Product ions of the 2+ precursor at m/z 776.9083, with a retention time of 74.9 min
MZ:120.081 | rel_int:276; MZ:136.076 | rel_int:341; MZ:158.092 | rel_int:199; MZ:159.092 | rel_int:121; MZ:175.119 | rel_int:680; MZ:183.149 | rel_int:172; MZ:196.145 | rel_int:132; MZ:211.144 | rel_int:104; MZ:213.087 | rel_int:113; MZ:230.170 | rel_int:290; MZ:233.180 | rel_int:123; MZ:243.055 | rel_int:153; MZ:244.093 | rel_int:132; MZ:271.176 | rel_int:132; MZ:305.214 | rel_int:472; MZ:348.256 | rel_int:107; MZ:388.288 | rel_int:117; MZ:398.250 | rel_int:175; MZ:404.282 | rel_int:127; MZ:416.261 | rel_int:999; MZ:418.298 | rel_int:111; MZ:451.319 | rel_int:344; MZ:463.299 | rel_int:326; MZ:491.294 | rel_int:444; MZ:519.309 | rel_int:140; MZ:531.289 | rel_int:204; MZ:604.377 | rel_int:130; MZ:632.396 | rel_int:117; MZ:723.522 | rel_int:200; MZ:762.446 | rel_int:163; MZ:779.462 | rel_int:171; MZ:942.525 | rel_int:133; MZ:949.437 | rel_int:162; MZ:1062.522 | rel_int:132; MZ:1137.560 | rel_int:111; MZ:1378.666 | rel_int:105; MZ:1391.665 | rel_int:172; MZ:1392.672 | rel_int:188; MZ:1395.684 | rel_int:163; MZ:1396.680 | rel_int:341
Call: (tmtpro)-WISAMEDQLR (0.99)
Mods: a TMTpro tag on the N-terminus; Monoisotopic mass: 1551.8040 Da; Mass error: -1.3 ppm; Share of listed intensity explained: 52%; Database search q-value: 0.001; Residues whose order the peaks leave open: S3-A4, M5-E6, Q8-L9
Fragment annotation:
158.092: y1-NH3
159.092: immonium W
175.119: y1
244.093: int(DQ)
271.176: y2-NH3
305.214: tag ion
398.250: y3-H2O
416.261: y3
463.299: a1
491.294: b1
531.289: y4
604.377: b2
762.446: b4
949.437: y8
1062.522: y9
1137.560: b7

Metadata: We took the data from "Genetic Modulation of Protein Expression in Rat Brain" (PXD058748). Sample origin: Rattus norvegicus. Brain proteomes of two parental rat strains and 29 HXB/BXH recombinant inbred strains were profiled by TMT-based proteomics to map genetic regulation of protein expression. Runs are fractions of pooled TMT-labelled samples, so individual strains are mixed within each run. The sample: material: whole brain. The enzyme used for digestion was trypsin. Note that the data were acquired on Orbitrap Fusion with HCD fragmentation.